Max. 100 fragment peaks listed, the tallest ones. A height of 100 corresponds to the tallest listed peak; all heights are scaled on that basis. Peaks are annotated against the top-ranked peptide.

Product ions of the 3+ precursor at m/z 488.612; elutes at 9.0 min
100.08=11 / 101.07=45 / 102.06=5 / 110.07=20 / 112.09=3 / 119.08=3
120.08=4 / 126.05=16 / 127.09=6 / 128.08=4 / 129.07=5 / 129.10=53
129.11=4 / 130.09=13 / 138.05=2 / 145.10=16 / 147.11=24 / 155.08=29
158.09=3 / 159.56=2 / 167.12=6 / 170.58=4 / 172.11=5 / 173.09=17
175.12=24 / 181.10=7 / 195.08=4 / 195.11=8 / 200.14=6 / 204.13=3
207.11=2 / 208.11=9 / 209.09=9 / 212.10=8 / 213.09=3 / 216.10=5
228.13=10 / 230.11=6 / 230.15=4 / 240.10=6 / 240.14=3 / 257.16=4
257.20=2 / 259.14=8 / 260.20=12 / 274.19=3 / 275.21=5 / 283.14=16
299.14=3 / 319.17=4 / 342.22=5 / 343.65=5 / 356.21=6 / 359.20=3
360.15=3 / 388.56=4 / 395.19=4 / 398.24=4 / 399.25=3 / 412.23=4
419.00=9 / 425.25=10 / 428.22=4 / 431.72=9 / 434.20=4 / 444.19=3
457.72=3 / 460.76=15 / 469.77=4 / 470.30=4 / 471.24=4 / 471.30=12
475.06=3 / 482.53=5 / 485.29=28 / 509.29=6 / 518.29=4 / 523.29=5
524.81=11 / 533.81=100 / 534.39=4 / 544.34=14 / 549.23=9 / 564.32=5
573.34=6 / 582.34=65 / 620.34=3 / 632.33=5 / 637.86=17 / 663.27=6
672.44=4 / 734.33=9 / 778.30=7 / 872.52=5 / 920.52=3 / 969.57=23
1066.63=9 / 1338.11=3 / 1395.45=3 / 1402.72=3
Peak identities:
101.07,imm. Q
102.06,imm. E
129.10,y(1)-H2O
130.09,y(1)-NH3
145.10,a(2)
147.11,y(1)
155.08,b(2)-H2O
167.12,PP-CO internal
173.09,b(2)
195.11,PP internal
212.10,TQ-H2O internal
230.11,TQ internal
230.15,TK internal
257.20,y(2)-H2O
275.21,y(2)
283.14,b(3)-H2O
388.56,y(11)^3+
395.19,PPAE internal
398.24,KPAT internal
485.29,y(9)^2+
523.29,PPAEK internal
524.81,y(10)-H2O^2+
533.81,y(10)^2+
544.34,y(5)
573.34,y(11)-H2O^2+
582.34,y(11)^2+
620.34,PPPAEK internal
637.86,y(12)-NH3^2+
672.44,y(6)
872.52,y(8)
969.57,y(9)
1066.63,y(10)
Candidate peptides:
- ATQPPPAEKPATKK [99%]
Modified residues: none
Formula: C65H110N18O20
Monoisotopic mass: 1462.8144 Da
Share of listed intensity explained: 58%
Bond coverage: 9 of 13
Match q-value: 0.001
Neutral mass: 1462.814 Da
Residues the ladder does not order: A1-T2, A7-E8, P10-T12

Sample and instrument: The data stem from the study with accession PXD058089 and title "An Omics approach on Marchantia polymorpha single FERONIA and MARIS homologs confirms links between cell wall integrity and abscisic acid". Source species: Marchantia polymorpha. Experimental condition: run type: fraction series; material: thallus with rhizoids; pooled conditions: Tak-1, Tak-2, Mpfer-1, Mpmri-1; extract: strong cation exchange fractionation; fraction: SCX fraction 8. The peptides result from digestion with trypsin. The measurements used Q Exactive Plus as the mass spectrometer and HCD for fragmentation.